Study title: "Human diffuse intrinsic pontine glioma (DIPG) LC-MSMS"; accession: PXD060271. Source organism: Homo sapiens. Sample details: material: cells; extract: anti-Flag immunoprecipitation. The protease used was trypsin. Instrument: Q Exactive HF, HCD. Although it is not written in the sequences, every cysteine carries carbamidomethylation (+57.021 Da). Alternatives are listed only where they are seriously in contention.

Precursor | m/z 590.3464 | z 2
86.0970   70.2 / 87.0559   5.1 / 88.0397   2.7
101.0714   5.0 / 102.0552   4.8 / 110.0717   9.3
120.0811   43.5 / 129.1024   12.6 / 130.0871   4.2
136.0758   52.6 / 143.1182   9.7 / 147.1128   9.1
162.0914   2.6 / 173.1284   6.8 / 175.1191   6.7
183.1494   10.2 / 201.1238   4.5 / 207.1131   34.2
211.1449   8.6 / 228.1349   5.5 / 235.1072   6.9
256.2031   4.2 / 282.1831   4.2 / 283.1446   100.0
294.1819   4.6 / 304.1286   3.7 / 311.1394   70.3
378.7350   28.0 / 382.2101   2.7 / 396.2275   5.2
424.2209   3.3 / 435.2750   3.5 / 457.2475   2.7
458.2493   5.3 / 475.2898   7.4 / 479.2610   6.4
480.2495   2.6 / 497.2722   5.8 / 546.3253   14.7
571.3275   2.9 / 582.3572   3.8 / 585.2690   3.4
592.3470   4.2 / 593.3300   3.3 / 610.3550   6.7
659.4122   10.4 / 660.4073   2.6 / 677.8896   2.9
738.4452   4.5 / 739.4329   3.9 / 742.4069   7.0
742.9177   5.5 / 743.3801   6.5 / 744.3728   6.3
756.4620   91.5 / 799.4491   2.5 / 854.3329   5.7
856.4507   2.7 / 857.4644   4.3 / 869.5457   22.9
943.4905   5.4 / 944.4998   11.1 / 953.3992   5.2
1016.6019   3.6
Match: YFLPLANTLK
Match probability: 0.99
Close rivals: nothing close
Modifications: none
Calculated monoisotopic mass: 1178.6699 Da
Bonds covered: 6 of 9
Protein: RRP12-like protein (RRP12, Q5JTH9)
Taxon: Homo sapiens
Neutral mass: 1178.678 Da
Residues whose order the peaks leave open: Y1-F2, N7-L9
Peak labels:
- 147.1128: y1
- 475.2898: y4
- 546.3253: y5
- 659.4122: y6
- 756.4620: y7
- 378.7350: y7^2
- 869.5457: y8
- 435.2750: y8^2
- 311.1394: b2
- 424.2209: b3
- 129.1024: y1-18
- 130.0871: y1-17
- 738.4452: y7-18
- 739.4329: y7-17
- 283.1446: a2
- 396.2275: a3
- 183.1494: int. LP-28
- 211.1449: int. LP
- 282.1831: int. PLA
- 497.2722: int. PLANT
- 610.3550: int. PLANTL
- 86.0970: imm(L/I)
- 87.0559: imm(N)
- 120.0811: imm(F)
- 136.0758: imm(Y)